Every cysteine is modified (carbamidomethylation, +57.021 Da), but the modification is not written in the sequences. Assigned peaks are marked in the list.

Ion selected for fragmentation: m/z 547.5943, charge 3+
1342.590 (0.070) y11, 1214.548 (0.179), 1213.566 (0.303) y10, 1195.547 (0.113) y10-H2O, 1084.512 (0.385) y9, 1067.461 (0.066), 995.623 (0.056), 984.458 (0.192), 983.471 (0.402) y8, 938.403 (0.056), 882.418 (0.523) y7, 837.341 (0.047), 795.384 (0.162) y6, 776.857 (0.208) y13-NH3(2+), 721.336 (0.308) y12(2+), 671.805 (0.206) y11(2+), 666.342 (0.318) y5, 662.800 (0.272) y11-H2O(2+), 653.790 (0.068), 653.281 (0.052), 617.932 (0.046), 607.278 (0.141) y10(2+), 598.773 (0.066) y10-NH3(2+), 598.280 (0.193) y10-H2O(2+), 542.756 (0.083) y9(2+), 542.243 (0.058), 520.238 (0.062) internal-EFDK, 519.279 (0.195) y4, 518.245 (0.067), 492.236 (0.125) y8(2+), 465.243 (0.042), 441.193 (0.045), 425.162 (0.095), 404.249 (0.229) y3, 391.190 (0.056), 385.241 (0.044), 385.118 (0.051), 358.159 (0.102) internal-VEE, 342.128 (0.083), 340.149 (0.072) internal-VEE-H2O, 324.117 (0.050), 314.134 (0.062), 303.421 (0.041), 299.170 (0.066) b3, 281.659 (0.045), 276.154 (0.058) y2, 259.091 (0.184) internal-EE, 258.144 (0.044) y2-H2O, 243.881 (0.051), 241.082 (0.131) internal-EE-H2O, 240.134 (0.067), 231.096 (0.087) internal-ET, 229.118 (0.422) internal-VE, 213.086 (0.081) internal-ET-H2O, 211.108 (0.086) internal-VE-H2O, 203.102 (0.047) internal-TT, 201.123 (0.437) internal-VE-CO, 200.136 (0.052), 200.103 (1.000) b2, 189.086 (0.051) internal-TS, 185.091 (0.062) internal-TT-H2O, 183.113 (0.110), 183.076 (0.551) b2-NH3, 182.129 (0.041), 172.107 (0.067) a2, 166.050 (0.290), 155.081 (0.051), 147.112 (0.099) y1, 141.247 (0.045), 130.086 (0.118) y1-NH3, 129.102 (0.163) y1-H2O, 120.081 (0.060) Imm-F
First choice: AQVEETTSEFDKEK
P(correct): 99%
Not ruled out: none close
PTMs: none; Formula: C69H109N17O29; Intensity explained: 79%; Source protein: Chaperonin GroEL (groEL, A0ABM5LTA9); Position in protein: 349-362; Protein's organism: Bacillus atrophaeus; Measured neutral mass: 1639.761 Da; Order not shown by the fragments: A1-Q2

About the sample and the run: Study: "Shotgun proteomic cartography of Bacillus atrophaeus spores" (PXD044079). Sample species: Bacillus atrophaeus ATCC 9372. Sample conditions: strain: ATCC 9372; material: spores; extract: SDS-PAGE single band, trypsin digest. For digestion, trypsin was used. The data come from Q Exactive HF.